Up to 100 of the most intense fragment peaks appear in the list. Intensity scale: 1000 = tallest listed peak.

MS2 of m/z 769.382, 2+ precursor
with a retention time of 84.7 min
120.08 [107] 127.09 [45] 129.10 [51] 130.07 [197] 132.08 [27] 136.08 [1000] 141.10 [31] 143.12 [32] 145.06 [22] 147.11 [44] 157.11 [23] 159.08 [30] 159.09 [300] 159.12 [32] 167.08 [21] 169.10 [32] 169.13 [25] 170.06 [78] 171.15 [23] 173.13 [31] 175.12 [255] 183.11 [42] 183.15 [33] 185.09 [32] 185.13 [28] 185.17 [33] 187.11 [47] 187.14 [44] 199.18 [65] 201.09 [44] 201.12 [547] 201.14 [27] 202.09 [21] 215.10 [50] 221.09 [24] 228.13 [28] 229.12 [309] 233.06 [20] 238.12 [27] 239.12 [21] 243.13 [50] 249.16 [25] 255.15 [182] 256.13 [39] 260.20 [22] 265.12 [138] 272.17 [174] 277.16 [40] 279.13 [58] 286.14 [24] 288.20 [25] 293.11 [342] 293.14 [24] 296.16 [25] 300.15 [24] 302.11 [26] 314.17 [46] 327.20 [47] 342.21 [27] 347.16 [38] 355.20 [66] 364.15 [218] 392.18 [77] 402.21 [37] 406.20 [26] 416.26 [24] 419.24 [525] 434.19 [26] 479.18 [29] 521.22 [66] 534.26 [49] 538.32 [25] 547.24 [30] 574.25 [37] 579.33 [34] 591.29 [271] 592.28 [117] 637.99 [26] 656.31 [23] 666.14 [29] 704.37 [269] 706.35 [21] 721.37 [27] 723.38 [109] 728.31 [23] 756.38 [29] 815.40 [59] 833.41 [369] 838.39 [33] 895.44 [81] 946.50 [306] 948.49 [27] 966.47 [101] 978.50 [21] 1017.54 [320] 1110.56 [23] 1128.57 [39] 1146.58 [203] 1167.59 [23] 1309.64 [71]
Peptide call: DLYEAIELGDFPR 0.99
Modified residues: none
Calculated monoisotopic mass: 1536.7460 Da
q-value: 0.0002
Precursor neutral mass: 1536.749 Da
Fragment assignments: immonium F 120.08; immonium Y 136.08; y1-H2O 157.11; y1 175.12; internal AI 185.13; internal EA 201.09; a2 201.12; b2 229.12; internal IE 243.13; internal LY-CO 249.16; y2-NH3 255.15; internal YE-CO 265.12; y2 272.17; internal LY 277.16; internal LGD 286.14; internal YE 293.11; internal EAI-H2O 296.16; internal ELG 300.15; internal EAI 314.17; internal YEA 364.15; b3 392.18; y3-NH3 402.21; internal LYE 406.20; y3 419.24; b4 521.22; y4 534.26; b5-H2O 574.25; y5 591.29; y6 704.37; y7-H2O 815.40; y7 833.41; y8 946.50; y9 1017.54; y10-H2O 1128.57; y10 1146.58; y11 1309.64

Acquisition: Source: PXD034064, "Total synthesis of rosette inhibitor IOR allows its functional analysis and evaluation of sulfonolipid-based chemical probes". The protease used was trypsin.